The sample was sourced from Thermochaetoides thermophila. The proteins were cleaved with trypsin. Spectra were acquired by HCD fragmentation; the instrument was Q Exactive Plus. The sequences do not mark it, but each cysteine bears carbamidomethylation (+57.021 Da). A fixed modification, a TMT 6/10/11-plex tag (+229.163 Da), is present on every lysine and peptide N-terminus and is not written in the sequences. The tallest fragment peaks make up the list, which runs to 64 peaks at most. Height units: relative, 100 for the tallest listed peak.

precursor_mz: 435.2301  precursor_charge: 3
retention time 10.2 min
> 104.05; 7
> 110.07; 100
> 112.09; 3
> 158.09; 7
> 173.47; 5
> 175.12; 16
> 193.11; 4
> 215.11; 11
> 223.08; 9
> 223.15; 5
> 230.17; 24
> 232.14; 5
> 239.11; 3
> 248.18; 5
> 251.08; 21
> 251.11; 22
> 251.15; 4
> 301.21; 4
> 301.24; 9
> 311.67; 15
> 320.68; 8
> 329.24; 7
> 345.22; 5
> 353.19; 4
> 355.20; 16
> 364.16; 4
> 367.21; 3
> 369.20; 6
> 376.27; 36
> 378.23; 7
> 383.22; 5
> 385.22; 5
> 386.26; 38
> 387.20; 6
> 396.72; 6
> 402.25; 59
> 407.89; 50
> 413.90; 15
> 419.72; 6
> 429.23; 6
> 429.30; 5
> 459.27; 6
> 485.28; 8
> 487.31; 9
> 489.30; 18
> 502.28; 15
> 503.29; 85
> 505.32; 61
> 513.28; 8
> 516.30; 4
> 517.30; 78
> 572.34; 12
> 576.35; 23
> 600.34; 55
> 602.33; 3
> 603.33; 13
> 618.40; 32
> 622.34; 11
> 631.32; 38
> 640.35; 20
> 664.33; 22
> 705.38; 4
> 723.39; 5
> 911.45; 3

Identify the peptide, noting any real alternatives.
VGMM[Oxidation]HTGIGR
Probability correct: 0.99

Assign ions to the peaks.
imm(H) = 110.07, y(5) = 503.29, b(3) = 517.30, y(4) = 402.25, b(4)-CH4SO = 600.34, b(2) = 386.26, whole tag = 230.17, b(4) = 664.33, y(6) = 640.35, a(3) = 489.30, y(1) = 175.12, y(6)-H2O(2+) = 311.67, p-CH4SO(3+) = 413.90, y(6)-H2O = 622.34, y(2)-NH3 = 215.11, a(1) = 301.24, y(5)-H2O = 485.28, y(6)(2+) = 320.68, b(1) = 329.24, y(1)-NH3 = 158.09, imm(M) = 104.05, p-H2O(3+) = 429.23, y(3) = 345.22, y(7)-CH4SO = 723.39, y(2) = 232.14, y(4)-NH3 = 385.22, imm(R-NH3) = 112.09, y(9)-CH4SO = 911.45, internal HT = 239.11

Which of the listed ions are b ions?
b1, b2, b3 and b4.

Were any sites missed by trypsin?
No missed cleavages.